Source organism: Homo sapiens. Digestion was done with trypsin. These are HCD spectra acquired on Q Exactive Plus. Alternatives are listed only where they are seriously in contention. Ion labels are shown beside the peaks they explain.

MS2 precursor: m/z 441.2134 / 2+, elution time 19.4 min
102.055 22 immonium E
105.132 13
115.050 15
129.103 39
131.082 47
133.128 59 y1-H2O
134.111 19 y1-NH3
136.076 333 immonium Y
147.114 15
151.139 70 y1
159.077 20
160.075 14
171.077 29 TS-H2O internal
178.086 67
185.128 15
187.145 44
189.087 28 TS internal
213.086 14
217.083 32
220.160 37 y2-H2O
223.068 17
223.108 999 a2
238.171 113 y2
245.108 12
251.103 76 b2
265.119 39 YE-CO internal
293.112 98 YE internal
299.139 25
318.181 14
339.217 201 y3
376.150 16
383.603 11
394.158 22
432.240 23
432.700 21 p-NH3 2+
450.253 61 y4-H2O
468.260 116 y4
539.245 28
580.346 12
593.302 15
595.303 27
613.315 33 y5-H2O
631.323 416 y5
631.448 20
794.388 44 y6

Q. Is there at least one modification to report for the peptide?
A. Yes, as follows: a SILAC label on K7.

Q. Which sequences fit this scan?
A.
- SYYETSK(+4.03) [high]

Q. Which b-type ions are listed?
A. b2.

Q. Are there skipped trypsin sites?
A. None.